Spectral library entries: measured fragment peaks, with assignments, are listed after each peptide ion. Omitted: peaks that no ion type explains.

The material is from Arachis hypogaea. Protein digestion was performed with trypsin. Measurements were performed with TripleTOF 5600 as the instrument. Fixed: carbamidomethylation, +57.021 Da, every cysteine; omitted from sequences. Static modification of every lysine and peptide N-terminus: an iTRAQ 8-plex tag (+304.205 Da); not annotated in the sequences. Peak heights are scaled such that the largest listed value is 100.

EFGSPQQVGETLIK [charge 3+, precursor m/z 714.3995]
725.380 100 [b(4)]
451.318 85 [y(1)]
434.257 56 [b(1)]
950.485 34 [b(6)]
564.397 33 [y(2)]
354.176 28 [internal-PQQ]
707.368 27 [b(4)-H2O]
1078.527 23 [b(7)]
697.385 22 [a(4)]
778.540 18 [y(4)]
708.392 18 [p-H2O³⁺]
288.118 17 [internal-GET]
581.334 13 [b(2)]
638.336 12 [b(3)]
553.322 10 [a(2)]
964.582 9 [y(6)]
406.253 9 [a(1)]
How sure: confident

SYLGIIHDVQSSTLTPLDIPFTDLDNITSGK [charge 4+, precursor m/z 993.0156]
696.421 100 [y(4)]
326.172 91 [internal-PLD]
838.494 63 [b(5)]
602.333 61 [b(8)²⁺]
725.412 58 [b(4)]
951.594 47 [b(6)]
1687.911 38 [b(28)²⁺]
1902.014 36 [b(15)-H2O]
217.132 36 [internal-PF-CO]
508.337 33 [y(2)]
1430.792 32 [b(10)]
245.127 27 [internal-PF]
651.866 25 [b(9)²⁺]
1586.858 25 [b(12)-H2O]
689.314 23 [internal-PFTDLD]
668.380 23 [b(3)]
346.177 23 [internal-PFT]
451.316 22 [y(1)]
1038.578 22 [y(7)]
427.217 22 [internal-TPLD]
392.241 21 [b(1)]
595.370 21 [y(3)]
1801.014 20 [b(14)-H2O]
253.092 20 [internal-HD]
960.522 19 [b(15)²⁺]
1302.748 18 [b(9)]
555.312 18 [b(2)]
183.147 16 [internal-PL-CO]
759.419 16 [b(11)²⁺]
366.179 16 [internal-IHD]
2245.190 16 [b(18)]
211.144 15 [internal-PL]
1499.788 13 [b(11)-H2O]
215.139 13 [internal-TL]
923.539 13 [y(6)]
How sure: confident

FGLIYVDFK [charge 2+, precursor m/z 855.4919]
1710.012 100 [p]
598.385 23 [y(2)]
622.380 14 [b(3)]
713.417 11 [y(3)]
305.210 9 [cleaved tag]
509.309 9 [b(2)]
735.467 7 [b(4)]
136.073 7 [imm Y]
1112.621 6 [b(7)]
452.290 6 [b(1)]
594.382 6 [a(3)]
1258.711 5 [y(8)]
424.284 4 [a(1)]
How sure: confident

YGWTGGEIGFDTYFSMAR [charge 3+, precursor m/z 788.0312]
1055.497 100 [b(7)]
1194.516 80 [y(10)]
611.302 70 [y(5)]
468.274 67 [b(1)]
774.363 60 [y(6)]
990.443 53 [y(8)]
875.413 45 [y(7)]
464.228 43 [y(4)]
136.074 41 [imm Y]
525.298 38 [b(2)]
683.387 29 [a(3)]
711.384 28 [b(3)]
926.485 25 [b(6)]
1168.589 25 [b(8)]
812.430 23 [b(4)]
175.120 21 [y(1)]
972.421 19 [y(8)-H2O]
305.215 19 [cleaved tag]
869.452 18 [b(5)]
159.089 18 [imm W]
1225.632 17 [b(9)]
440.275 14 [a(1)]
246.152 14 [y(2)]
How sure: confident